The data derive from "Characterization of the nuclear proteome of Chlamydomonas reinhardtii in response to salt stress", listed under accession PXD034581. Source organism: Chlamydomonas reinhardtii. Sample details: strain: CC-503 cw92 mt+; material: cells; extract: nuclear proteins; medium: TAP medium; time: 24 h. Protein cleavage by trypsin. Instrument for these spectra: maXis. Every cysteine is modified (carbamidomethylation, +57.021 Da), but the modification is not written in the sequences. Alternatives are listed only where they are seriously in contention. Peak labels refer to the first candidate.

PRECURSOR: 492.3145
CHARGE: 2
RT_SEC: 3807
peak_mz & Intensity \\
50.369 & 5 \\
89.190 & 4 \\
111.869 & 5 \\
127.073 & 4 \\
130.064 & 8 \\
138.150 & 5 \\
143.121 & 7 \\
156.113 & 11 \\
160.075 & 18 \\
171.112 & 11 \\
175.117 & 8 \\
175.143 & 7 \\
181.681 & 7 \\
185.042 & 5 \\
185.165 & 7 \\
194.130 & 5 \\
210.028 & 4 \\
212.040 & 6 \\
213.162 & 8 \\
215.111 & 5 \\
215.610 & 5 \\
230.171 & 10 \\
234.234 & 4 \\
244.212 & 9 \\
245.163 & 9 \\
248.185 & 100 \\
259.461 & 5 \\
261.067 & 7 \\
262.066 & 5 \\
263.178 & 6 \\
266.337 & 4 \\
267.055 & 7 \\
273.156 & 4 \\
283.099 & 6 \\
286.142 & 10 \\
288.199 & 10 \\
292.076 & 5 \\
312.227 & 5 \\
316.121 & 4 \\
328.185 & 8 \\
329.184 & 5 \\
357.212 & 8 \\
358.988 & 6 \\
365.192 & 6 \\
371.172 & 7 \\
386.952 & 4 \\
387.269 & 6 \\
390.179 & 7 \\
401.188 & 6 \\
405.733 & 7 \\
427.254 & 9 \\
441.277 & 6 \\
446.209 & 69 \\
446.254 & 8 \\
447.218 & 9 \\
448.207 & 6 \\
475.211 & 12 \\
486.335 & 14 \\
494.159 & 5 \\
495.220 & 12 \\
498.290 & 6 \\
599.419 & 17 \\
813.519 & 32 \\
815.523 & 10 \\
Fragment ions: 175.12 -> y1 +R, 288.20 -> y2 +L, 387.27 -> y3 +V, 486.34 -> y4 +V, 599.42 -> y5 +L, 813.52 -> y7 +DV, 171.11 -> b2 +AV, 286.14 -> b3 +D, 498.29 -> b5 +VL
Rank 1: AVDVLVVLR
How sure: 99%
Next best: none
Modified residues: none | Chemical formula: C45H82N12O12 | Calculated monoisotopic mass: 982.6175 Da | Error: -3.1 ppm | Intensity explained: 18% | Cleavages seen: 7 of 8 | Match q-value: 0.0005 | Species: Chlamydomonas reinhardtii | Observed mass: 982.614 Da